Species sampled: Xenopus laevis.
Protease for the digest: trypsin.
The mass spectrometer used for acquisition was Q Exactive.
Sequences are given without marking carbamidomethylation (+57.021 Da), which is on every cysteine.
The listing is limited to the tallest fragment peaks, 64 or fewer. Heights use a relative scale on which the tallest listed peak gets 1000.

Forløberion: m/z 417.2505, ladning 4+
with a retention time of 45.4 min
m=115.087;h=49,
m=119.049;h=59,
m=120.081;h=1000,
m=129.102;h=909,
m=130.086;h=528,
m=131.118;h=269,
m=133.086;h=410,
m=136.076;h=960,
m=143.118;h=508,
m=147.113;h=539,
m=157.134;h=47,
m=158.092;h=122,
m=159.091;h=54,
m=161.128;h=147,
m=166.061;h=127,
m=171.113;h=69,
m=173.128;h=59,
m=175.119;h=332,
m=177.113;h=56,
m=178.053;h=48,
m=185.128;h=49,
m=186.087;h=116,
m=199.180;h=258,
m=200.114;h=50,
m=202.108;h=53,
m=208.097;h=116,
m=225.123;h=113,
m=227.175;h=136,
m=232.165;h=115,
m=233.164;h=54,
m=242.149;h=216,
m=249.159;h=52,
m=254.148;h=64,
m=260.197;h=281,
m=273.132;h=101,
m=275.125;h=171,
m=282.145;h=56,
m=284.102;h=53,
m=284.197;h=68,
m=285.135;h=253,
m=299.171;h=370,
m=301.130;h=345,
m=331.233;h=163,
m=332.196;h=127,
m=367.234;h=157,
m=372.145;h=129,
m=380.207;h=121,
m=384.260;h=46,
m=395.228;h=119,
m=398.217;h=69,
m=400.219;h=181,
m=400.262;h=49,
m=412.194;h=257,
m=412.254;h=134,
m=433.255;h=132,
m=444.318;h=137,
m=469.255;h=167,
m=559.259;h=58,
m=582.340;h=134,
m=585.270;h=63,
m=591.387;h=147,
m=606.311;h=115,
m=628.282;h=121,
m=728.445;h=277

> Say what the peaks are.
147.113 [y1], 260.197 [y2], 331.233 [y3], 444.318 [y4], 591.387 [y5], 728.445 [y6], 433.255 [y7 2+], 242.149 [b2], 299.171 [b3], 412.254 [b4], 129.102 [y1-H2O], 130.086 [y1-NH3], 225.123 [b2-NH3], 282.145 [b3-NH3], 395.228 [b4-NH3], 384.260 [a4], 143.118 [internal GL-CO], 157.134 [internal IA-CO], 158.092 [internal QG-CO], 171.113 [internal GL], 185.128 [internal IA], 186.087 [internal QG], 199.180 [internal LL-CO], 227.175 [internal LL], 273.132 [internal YH-CO], 275.125 [internal HH], 284.197 [internal GLL], 285.135 [internal HF], 301.130 [internal YH], 332.196 [internal FIA], 398.217 [internal HFI], 469.255 [internal HFIA], 120.081 [Imm-F], 136.076 [Imm-Y]

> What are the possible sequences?
LQGLLLYHHFIALK (prob. 0.99)

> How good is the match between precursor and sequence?
The deviation from the calculated m/z of 417.2514 is -2.2 ppm.

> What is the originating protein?
Midasin (XELAEV_18027277mg, A0A974HJW6), residues 3169 to 3182.

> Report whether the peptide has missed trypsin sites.
The peptide contains none.

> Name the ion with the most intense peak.
The peak at m/z 120.081 comes from Imm-F, that is, the immonium ion of phenylalanine.